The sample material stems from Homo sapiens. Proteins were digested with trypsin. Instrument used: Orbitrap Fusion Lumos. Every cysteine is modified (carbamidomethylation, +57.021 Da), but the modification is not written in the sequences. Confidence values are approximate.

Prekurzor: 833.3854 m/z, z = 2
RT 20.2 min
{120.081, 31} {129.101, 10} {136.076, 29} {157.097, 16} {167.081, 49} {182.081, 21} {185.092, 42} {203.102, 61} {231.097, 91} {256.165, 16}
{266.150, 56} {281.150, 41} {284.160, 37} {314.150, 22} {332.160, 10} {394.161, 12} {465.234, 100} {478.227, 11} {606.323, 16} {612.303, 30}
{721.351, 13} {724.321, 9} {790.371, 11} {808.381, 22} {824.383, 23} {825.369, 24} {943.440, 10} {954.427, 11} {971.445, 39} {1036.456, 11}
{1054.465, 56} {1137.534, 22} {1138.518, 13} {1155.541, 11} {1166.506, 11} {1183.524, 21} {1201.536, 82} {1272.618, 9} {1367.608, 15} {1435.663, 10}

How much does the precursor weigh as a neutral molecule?
1664.756 Da, where the mass equals 2 times (m/z − 1.00728).

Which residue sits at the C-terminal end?
Tyrosine (Y).

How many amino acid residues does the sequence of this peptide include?
A total of 14 residues.

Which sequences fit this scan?
TEYSDKTTQFPSVY - 99%

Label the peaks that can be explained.
182.081 → y(1)
281.150 → y(2)
465.234 → y(4)
612.303 → y(5)
1272.618 → y(11)
1435.663 → y(12)
231.097 → b(2)
394.161 → b(3)
724.321 → b(6)
825.369 → b(7)
1054.465 → b(9)
1201.536 → b(10)
1036.456 → b(9)-H2O
1183.524 → b(10)-H2O
1367.608 → b(12)-H2O
203.102 → a(2)
824.383 → precursor-H2O²⁺
157.097 → internal PS-CO
167.081 → internal PS-H2O
185.092 → internal PS
266.150 → internal PSV-H2O
284.160 → internal PSV
314.150 → internal FPS-H2O
332.160 → internal FPS
478.227 → internal TTQF
120.081 → imm. F
136.076 → imm. Y

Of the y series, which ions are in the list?
y1, y2, y4, y5, y11 and y12.

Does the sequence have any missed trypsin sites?
Yes: after K6 (1 in all).

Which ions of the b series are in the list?
b2, b3, b6, b7, b9 and b10.